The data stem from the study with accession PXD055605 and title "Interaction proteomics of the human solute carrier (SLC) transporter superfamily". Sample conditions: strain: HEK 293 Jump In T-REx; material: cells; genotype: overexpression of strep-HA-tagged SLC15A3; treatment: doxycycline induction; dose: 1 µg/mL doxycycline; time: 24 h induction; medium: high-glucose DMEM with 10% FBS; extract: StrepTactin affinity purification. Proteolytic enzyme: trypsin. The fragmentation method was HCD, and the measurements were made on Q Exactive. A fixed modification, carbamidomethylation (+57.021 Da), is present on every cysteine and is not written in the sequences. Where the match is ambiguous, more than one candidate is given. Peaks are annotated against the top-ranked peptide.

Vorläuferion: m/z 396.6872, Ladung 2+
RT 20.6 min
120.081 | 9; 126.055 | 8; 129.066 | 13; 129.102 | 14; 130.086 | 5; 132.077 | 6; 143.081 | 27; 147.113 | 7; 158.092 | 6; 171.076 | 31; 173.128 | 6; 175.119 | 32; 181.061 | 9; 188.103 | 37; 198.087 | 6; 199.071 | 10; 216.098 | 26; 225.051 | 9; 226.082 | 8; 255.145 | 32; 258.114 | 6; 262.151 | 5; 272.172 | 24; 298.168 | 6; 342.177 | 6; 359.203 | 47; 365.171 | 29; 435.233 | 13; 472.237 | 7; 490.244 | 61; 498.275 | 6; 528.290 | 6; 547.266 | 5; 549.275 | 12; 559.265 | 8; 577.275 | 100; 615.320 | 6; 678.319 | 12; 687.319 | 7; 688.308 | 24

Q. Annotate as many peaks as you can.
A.
- 158.092: y1-NH3
- 175.119: y1
- 188.103: a2
- 198.087: b2-H2O
- 199.071: b2-NH3
- 216.098: b2
- 255.145: y2-NH3
- 272.172: y2
- 342.177: y3-NH3
- 359.203: y3
- 472.237: y4-H2O
- 490.244: y4
- 559.265: y5-H2O
- 577.275: y5
- 678.319: y6

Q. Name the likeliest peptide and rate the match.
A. NTSMSPR (confidence 0.99)

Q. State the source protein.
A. Ubiquitin-conjugating enzyme E2 J1 (UBE2J1, Q9Y385), residues 247 to 253.